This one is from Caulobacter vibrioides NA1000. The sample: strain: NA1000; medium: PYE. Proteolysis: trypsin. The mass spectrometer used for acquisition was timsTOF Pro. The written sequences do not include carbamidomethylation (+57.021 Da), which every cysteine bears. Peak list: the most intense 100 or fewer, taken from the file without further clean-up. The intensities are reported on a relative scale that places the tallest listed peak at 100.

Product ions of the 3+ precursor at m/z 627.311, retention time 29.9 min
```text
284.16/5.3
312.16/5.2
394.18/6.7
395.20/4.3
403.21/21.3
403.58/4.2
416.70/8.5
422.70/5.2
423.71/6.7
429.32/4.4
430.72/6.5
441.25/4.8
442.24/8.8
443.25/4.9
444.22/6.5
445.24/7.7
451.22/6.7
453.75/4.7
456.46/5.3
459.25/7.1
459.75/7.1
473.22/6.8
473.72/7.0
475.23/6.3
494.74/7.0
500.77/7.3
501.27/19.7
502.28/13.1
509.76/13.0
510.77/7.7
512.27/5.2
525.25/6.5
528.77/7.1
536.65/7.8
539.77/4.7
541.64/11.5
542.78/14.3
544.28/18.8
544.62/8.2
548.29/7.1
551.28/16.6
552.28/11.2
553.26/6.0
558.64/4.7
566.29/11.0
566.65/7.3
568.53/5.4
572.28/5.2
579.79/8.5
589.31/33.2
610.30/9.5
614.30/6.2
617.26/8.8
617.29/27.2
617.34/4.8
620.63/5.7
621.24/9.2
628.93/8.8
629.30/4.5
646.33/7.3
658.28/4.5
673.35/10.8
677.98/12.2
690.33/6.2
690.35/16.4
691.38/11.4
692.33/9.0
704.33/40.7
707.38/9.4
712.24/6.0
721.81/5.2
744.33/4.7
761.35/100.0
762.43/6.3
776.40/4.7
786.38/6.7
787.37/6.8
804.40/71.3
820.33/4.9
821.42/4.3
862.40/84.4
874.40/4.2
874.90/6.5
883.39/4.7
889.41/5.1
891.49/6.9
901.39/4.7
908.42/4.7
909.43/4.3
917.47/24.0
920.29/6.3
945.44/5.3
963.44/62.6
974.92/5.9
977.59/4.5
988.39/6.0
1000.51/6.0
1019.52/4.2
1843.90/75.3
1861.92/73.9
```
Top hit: RDGLFTNLTTGSDVNNR, 99%
PTMs: none; Theoretical neutral mass: 1878.9184 Da; Share of listed intensity explained: 49%; Bonds covered: 11 of 16; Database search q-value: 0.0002; From protein: TonB-dependent receptor (CCNA_01042, A0A0H3C705); Residues: 205-221; Organism: Caulobacter vibrioides; Precursor neutral mass: 1878.911 Da
Interpreted peaks: y7 = 761.35 | y8 = 862.40 | b7 = 804.40 | y9 = 963.44 | y6 = 704.33 | b5 = 589.31 | y5 = 617.29 | b8 = 917.47 | y3 = 403.21 | b10-H2O++ = 551.28 | b6 = 690.35 | b9++ = 509.76 | b4 = 442.24 | b11-H2O++ = 579.79 | b9-H2O++ = 500.77 | b8++ = 459.25 | b8++ M+1 = 459.75 | y9-NH3++ = 473.72 | y9-H2O++ = 473.22 | b7-NH3 = 787.37 | b7-NH3++ = 394.18 | b7-H2O = 786.38 | b9-H2O = 1000.51 | y9-H2O = 945.44 | y8-H2O++ = 422.70 | b5-NH3 = 572.28 | b4 M+1 = 443.25 | y7-NH3 = 744.33 | y14++ = 776.40